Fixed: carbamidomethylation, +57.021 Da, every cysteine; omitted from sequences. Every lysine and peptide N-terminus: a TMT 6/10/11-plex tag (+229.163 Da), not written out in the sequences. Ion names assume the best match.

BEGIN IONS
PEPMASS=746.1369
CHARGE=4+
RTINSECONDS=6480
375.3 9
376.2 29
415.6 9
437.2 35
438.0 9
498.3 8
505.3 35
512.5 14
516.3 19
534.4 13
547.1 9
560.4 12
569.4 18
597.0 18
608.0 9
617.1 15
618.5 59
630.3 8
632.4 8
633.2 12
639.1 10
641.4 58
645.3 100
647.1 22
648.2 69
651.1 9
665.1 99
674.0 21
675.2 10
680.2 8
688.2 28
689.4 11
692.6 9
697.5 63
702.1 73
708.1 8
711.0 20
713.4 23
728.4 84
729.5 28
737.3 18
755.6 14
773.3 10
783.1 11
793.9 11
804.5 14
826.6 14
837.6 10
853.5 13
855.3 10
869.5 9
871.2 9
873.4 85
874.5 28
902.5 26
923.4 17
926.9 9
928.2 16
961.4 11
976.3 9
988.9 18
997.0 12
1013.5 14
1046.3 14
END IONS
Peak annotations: 376.2 y1 +K, 505.3 y2 +E, 618.5 y3 +L, 873.4 y6 +PSA, 437.2 y6^2, 837.6 y14^2, 871.2 b5, 804.5 b13^2, 976.3 b16^2 +TLE, 773.3 b5-H3PO4, 926.9 b16-H3PO4^2, 874.5 y6 M+1
Plausible peptides: {"T(+79.97)PPS(+79.97)VGPPSVTVVTLESAPSALEK": 0.85, "T(+79.97)PPSVGPPS(+79.97)VTVVTLESAPSALEK": 0.05}
Too few site-determining ions to place the modification firmly.
Modified residues: phosphorylation on T1 and phosphorylation on S4
Chemical formula: C121[13C]8H217N27[15N]2O46P2
Precursor error: -1.1 ppm
Bonds covered: 8 of 23
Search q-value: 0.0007
Source protein: Msx2-interacting protein (SPEN, Q96T58)
Protein positions: 1633-1656
Organism: Homo sapiens

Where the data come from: Source organism: Homo sapiens. Recorded for this sample: strain: HEK293T; material: cells; extract: phosphopeptide enrichment (Fe-NTA); fraction: 5. For digestion, trypsin was used. Measured on Orbitrap Fusion Lumos (CID). The fragment scans are low resolution (about ±0.5 m/z).